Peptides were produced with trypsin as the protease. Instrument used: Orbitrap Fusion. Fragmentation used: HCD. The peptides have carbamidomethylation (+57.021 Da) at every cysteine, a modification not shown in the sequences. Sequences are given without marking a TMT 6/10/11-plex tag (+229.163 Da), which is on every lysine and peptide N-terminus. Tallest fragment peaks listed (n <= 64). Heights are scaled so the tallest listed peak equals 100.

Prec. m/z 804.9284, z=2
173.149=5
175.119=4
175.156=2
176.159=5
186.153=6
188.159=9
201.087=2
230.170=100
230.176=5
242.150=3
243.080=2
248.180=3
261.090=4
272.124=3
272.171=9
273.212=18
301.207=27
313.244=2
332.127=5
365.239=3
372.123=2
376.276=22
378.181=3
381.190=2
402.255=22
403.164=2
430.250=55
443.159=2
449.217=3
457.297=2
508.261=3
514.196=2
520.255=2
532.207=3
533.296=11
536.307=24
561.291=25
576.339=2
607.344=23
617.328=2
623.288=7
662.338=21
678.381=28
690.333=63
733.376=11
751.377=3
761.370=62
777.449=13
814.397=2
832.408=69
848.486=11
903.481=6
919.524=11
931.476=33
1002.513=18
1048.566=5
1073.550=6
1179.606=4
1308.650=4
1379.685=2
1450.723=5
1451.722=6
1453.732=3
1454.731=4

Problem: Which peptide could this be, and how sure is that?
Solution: {"AEMEAAVAACK": 0.99}

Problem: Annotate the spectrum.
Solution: 376.276 y1, 536.307 y2, 607.344 y3, 678.381 y4, 777.449 y5, 848.486 y6, 919.524 y7, 1048.566 y8, 1179.606 y9, 1308.650 y10, 301.207 b1, 430.250 b2, 561.291 b3, 690.333 b4, 761.370 b5, 832.408 b6, 931.476 b7, 1002.513 b8, 1073.550 b9, 814.397 b6-H2O, 273.212 a1, 402.255 a2, 533.296 a3, 662.338 a4, 733.376 a5, 903.481 a7, 201.087 int(EA), 242.150 int(AAV), 243.080 int(EM-H2O), 261.090 int(EM), 272.124 int(EAA), 332.127 int(MEA), 403.164 int(MEAA), 230.170 tag ion